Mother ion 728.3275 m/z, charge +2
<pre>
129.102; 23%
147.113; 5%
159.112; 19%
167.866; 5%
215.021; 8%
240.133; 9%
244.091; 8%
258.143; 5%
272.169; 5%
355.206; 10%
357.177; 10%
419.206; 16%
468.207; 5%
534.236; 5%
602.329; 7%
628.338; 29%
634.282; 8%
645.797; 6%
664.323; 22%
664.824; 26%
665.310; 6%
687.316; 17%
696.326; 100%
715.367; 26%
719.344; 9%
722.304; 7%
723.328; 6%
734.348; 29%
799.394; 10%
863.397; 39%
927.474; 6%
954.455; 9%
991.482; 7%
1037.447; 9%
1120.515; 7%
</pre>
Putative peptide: TSM(+15.99)EKESIDM(+15.99)PR (confident, 99%)
PTMs: oxidation on M3 and oxidation on M10; Chemical formula: C57H98N16O24S2; Calculated monoisotopic mass: 1454.6381 Da; Error: +1.6 ppm; Explained intensity: 48%; Cleavages seen: 8 of 11; Protein: Cuticle protein 6 (A0A7M7HEC3); Location: 173-184; Taxon: Nasonia vitripennis; Stretches of unproven order: T1-S2, S7-I8, P11-R12
Peaks accounted for: 696.326 -> p-CH4SO^2 | 863.397 -> y7 | 734.348 -> y6 | 419.206 -> y3 | 355.206 -> y3-CH4SO | 799.394 -> y7-CH4SO | 1037.447 -> b9 | 634.282 -> y10^2 | 991.482 -> y8 | 1120.515 -> y9 | 722.304 -> b6 | 272.169 -> y2 | 534.236 -> y4

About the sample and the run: Sample organism: Nasonia vitripennis. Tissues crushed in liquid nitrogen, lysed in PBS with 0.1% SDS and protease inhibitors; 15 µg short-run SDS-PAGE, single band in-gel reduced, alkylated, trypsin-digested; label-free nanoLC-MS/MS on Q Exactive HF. Digested with trypsin. Mass spectrometer: Q Exactive HF.